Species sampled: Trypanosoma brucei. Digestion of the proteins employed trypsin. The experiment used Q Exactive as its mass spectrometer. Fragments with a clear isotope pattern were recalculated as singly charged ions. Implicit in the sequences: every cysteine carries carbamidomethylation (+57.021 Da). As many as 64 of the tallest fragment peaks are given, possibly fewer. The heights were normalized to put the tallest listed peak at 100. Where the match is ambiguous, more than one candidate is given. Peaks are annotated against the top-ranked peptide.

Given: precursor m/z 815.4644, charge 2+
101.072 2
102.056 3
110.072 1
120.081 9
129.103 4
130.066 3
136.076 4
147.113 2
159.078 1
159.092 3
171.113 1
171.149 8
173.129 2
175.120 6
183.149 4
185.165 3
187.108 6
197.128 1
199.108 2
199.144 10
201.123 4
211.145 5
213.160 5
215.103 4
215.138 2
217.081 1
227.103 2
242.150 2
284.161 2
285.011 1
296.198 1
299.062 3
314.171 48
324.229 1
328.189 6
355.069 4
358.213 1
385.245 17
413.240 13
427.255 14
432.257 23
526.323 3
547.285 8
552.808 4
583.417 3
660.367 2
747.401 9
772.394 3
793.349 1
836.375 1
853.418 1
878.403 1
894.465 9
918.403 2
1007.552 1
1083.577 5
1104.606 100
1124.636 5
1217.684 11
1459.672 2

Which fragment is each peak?
y1	175.120
y4	432.257
y5	547.285
y6	660.367
y7	747.401
y8	894.465
y9	1007.552
y10	1104.606
y10++	552.808
y11	1217.684
b2	199.144
b3	314.171
b4	413.240
b5	526.323
y3-NH3	358.213
a2	171.149
a4	385.245
int(GT)	159.078
int(SI-CO)	173.129
int(LP-CO)	183.149
int(VL-CO)	185.165
int(VD-CO)	187.108
int(SI)	201.123
int(LP)	211.145
int(VL)	213.160
int(VD)	215.103
int(LPL)	324.229
int(DVL)	328.189
int(VDVL)	427.255
Imm-F	120.081

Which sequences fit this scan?
VVDVLPLFSIN[+0.9840]GTVR 99%

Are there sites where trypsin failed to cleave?
There are none.

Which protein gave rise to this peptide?
Flagellar attachment zone protein 1 conserved domain-containing protein (Tb10.70.7320, Q38CF6), residues 62 to 76.